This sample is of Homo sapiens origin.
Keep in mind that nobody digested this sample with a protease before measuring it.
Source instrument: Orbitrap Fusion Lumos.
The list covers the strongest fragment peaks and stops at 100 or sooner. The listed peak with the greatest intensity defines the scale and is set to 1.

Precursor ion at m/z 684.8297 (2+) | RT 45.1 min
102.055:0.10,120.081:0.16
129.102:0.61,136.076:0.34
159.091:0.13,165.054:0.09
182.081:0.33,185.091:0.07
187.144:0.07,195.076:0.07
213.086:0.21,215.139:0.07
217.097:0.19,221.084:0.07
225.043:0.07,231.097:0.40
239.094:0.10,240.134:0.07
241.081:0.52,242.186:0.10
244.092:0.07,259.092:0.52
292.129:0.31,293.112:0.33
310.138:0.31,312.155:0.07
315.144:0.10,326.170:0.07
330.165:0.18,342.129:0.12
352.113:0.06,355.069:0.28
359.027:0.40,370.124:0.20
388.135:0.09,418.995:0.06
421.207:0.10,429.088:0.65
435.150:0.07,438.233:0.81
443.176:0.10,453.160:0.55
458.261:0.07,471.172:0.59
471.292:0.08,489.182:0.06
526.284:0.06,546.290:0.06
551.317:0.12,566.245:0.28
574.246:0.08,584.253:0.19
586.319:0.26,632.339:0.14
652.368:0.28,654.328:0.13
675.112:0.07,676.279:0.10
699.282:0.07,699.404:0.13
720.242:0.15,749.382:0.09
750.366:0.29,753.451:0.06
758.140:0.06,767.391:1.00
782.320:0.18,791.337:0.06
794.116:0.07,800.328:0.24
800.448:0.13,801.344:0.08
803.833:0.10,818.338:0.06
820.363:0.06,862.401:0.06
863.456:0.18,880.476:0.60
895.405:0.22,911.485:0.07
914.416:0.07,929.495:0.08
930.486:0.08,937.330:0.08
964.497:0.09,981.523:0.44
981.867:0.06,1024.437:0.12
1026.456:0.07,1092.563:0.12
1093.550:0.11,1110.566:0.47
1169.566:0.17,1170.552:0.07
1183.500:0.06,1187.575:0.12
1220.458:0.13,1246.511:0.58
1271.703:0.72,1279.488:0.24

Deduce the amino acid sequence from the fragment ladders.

Precursor at m/z 684.8297 and 2+, hence neutral mass 1367.645 Da.

From the C-terminus, the y series, with water plus one proton (19.018) as its origin:
y1 182.081: +163.063 = Y
y2 310.138: +128.057 = Q
y3 438.233: +128.095 = K
y4 551.317: +113.084 = L/I
y5 652.368: +101.051 = T
y6 767.391: +115.023 = D
y7 880.476: +113.085 = L/I
y8 981.523: +101.047 = T
y9 1110.566: +129.043 = E
Last y ion to whole peptide (MH+): 258.09 = a gap consistent with E + E

b ladder, read from the N-terminal end, beginning with a proton (1.007):
b2 259.092: +258.085 = a gap consistent with E + E
b3 388.135: +129.043 = E
b4 489.182: +101.047 = T
b(n) 818.338: +329.156 = a gap, not read here
b(n) 1187.575: +369.237 = a gap, not read here
Mass difference, last b ion to MH+ minus H2O: 163.07 = Y

Sequence with mass gaps: [258.085]ETLDTLKQY. Each L may be isoleucine.

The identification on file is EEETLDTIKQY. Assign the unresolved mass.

258.085: EE, 258.085 by calculation
Calculated mass 1367.646 Da; observed 1367.645 Da.

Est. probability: 0.99
Marked peaks:
a_1: 102.06
Y immonium: 136.08
y_1: 182.08
TL-CO internal: 187.14
TL internal: 215.14
a_2: 231.10
b_2-H2O: 241.08
IK internal: 242.19
b_2: 259.09
y_2-H2O: 292.13
y_2-NH3: 293.11
y_2: 310.14
TLD-H2O internal: 312.16
TLD internal: 330.17
b_3-H2O: 370.12
b_3: 388.14
y_3-NH3: 421.21
y_3: 438.23
DTIK internal: 458.26
b_4-H2O: 471.17
TIKQ internal: 471.29
b_4: 489.18
y_4: 551.32
b_5-H2O: 584.25
y_5: 652.37
b_6-H2O: 699.28
y_6-H2O: 749.38
y_6-NH3: 750.37
y_6: 767.39
b_7-H2O: 800.33
b_7: 818.34
y_7-NH3: 863.46
y_7: 880.48
y_8-NH3: 964.50
y_8: 981.52
y_9-H2O: 1092.56
y_9: 1110.57
b_10-H2O: 1169.57
b_10-NH3: 1170.55
b_10: 1187.58